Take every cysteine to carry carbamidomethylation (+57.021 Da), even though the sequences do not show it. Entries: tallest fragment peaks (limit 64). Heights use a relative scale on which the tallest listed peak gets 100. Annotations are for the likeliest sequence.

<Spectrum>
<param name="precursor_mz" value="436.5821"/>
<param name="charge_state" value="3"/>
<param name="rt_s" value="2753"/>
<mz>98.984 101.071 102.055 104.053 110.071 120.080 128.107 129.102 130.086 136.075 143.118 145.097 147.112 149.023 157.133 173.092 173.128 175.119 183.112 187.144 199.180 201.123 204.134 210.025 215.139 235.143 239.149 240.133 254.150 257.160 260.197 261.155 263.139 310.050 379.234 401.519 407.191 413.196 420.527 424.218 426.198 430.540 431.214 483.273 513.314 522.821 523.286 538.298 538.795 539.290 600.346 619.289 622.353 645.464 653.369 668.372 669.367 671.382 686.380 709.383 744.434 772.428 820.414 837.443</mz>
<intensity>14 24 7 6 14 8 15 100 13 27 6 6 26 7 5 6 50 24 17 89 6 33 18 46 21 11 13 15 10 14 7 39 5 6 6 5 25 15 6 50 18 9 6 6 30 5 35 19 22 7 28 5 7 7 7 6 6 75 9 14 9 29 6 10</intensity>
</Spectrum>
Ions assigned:
* 101.07 = immonium Q
* 129.10 = y1-18
* 130.09 = y1-17
* 136.08 = immonium Y
* 147.11 = y1
* 187.14 = a2
* 204.13 = y2
* 215.14 = b2
* 261.16 = y3
* 407.19 = y4-17
* 424.22 = y4
* 483.27 = y9^2+
* 523.29 = y5
* 538.30 = y10-18^2+
* 538.80 = y10-18^2+ isotope
* 622.35 = y6
* 668.37 = b6-18
* 686.38 = b6
* 709.38 = y7
* 820.41 = y8-17
* 837.44 = y8
Assignment: TLQKQSVVYGGK (prob. 99%)
Modified residues: none; Formula: C58H98N16O18; Monoisotopic mass: 1306.7245 Da; Mass error: -0.0 ppm; Matched intensity: 48%; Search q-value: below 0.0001; Residues the ladder does not order: T1-L2
Likely interfering peptide: VTASPLQR (2+, m/z 436.25): y1 175.12, b2 201.12, y4 513.31, y5 600.35, y6 671.38, y7 772.43

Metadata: Species listed for the study: Homo sapiens and Mus musculus. Protein cleavage by trypsin. MS/MS acquired on Q Exactive.